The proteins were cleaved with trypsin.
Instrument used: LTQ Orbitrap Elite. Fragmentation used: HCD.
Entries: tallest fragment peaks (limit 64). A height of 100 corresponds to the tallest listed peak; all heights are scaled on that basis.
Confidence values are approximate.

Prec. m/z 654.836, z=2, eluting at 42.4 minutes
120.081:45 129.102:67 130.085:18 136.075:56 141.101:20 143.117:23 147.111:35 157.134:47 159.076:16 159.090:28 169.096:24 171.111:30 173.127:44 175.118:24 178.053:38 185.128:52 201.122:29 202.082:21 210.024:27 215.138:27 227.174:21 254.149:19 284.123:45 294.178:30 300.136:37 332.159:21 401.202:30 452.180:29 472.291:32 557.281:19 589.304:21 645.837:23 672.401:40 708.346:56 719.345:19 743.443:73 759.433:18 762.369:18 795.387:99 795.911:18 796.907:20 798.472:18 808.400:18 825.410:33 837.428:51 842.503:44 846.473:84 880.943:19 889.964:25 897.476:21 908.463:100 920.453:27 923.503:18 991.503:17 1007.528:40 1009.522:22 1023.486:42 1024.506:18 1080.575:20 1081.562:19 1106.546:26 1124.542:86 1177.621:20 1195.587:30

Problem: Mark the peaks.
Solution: 120.081 imm F | 129.102 y1-H2O | 130.085 y1-NH3 | 136.075 imm Y | 147.111 y1 | 300.136 b3 | 645.837 prec-H2O^2+ | 846.473 y7 | 1009.522 y8 | 1080.575 y9 | 1177.621 y10

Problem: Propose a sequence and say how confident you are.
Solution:
1. MPAYPFLVENK, 0.99

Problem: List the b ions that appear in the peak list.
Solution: b3.

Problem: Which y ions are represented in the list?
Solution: y1, y7, y8, y9 and y10.

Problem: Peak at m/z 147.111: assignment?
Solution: Ion: y1. m/z: 147.111. Corresponds to the last residue (K), charge 1+.

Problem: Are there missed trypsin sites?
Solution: None.